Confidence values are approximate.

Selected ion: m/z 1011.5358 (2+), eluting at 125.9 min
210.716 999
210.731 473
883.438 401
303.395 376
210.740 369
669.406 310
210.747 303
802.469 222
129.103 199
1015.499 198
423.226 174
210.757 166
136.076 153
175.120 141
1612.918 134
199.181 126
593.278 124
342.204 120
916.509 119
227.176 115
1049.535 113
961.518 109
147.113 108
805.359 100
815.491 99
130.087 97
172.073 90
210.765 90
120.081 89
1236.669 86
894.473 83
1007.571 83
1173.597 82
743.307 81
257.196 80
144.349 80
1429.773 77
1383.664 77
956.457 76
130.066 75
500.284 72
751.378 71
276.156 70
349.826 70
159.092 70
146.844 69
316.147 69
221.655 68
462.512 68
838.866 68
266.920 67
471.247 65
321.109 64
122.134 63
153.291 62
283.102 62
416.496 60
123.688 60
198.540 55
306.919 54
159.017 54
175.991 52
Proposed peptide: KKPPLDWAAPLPDWMEK
Reliability: 0.90
Formula: C96H144N22O24S
Precursor mass error: +6.2 ppm
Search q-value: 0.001
Protein match: Synaptic plasticity regulator PANTS (Dmel\CG15908, Q4QPU3)
Location: 109-125
Species: Drosophila melanogaster
Neutral mass: 2021.057 Da
Residues whose order the peaks leave open: P3-A9, P10-L11, P12-D13, W14-M15
Fragment matches:
m/z 147.11: y1
m/z 276.16: y2
m/z 593.28: y4
m/z 805.36: y6
m/z 1015.50: y8
m/z 883.44: y15^2
m/z 257.20: b2
m/z 1007.57: b9
m/z 129.10: y1-H2O
m/z 130.09: y1-NH3
m/z 159.09: imm. W

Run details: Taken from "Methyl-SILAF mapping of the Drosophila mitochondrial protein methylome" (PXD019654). This sample is of Drosophila melanogaster origin. Enzyme used for proteolysis: trypsin. The fragments were produced by HCD.